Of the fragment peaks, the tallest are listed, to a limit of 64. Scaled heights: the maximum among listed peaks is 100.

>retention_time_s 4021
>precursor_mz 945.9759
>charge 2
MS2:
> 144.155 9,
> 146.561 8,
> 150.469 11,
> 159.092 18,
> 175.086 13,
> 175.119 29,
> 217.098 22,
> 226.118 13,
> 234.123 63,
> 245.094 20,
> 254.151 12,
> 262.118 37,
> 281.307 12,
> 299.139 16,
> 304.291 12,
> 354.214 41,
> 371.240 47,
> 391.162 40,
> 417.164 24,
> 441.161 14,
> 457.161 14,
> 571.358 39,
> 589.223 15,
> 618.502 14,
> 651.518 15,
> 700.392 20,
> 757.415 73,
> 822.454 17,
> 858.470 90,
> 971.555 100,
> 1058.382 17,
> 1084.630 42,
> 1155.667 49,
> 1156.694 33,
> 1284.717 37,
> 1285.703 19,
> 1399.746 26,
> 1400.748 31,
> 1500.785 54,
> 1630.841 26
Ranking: {"NFETDEALLTGESLPVR": "99%"}
Mods: none; Precursor error: +0.1 ppm; Intensity explained: 74%; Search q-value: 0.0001; Source protein: P-type Na(+) transporter (MMYC01_201917, A0A175WBZ4); Organism: Madurella mycetomatis; Measured neutral mass: 1889.937 Da; Residues whose order the peaks leave open: N1-F2, S13-L14, P15-V16
Peaks accounted for: 175.12 y1, 371.24 y3, 571.36 y5, 700.39 y6, 757.42 y7, 858.47 y8, 971.56 y9, 1084.63 y10, 1155.67 y11, 1284.72 y12, 1399.75 y13, 1500.79 y14, 262.12 b2, 391.16 b3, 354.21 y3-NH3, 245.09 b2-NH3, 589.22 b5-H2O, 234.12 a2, 417.16 int TDEA, 1400.75 y13 iso1

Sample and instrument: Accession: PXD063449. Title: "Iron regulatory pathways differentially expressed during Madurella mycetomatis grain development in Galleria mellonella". The biological material was derived from Madurella mycetomatis. Conditions of this sample: strain: MM55; material: mycelia; treatment: iron limitation; time: 7 days; medium: iron-deplete yeast nitrogen base with glucose and glutamine, pH 6.5; extract: SDS lysate, FASP tryptic digest. Protease for the digest: trypsin. The instrument was Q Exactive, and the fragmentation method was HCD.